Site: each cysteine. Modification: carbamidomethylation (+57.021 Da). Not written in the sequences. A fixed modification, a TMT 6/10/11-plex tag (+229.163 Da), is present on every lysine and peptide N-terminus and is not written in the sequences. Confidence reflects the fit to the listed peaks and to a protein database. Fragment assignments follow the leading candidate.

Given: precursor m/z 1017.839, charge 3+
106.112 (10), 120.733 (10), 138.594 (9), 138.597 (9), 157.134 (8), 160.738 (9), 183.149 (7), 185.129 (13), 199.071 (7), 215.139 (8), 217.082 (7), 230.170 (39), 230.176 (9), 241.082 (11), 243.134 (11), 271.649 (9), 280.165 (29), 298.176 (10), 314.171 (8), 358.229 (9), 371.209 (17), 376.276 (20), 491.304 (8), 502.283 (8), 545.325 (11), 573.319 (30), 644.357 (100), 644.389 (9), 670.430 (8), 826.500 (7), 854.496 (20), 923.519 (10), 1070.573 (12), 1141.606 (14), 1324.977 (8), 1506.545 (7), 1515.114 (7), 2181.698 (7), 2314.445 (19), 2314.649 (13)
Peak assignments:
376.28	y1 +K
491.30	y2 +D
358.23	b1 +Q
502.28	b3 +SG
573.32	b4 +A
644.36	b5 +A
854.50	b7 +PI
1070.57	b9 +SE
1141.61	b10 +A
923.52	b8-H2O
545.33	a4
826.50	a7
157.13	internal AI-CO
185.13	internal AI
199.07	internal SE-H2O
215.14	internal IE-CO
217.08	internal SE
243.13	internal IE
280.17	internal PIS-H2O
298.18	internal PIS
314.17	internal EAI
230.17	cleaved tag
Interpretation: QSGAAPISEAIEEIIAENYDDDDK, fairly high, 90%
Mods: only the fixed ones | Matched intensity: 69% | Backbone bonds with an ion: 9 of 23 | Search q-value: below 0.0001 | Organism: Drosophila melanogaster | Observed mass: 3050.495 Da

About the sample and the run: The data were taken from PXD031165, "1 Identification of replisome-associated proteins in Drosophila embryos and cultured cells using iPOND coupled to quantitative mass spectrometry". The biological material was derived from Drosophila melanogaster. Sample conditions: material: whole embryos; time: 3-5 h after egg laying (post-MZT); extract: iPOND streptavidin pull-down of EdU-labelled nascent chromatin; multiplexed conditions: EdU pulse and thymidine chase replicates. The protease used was trypsin. Fragmentation: HCD.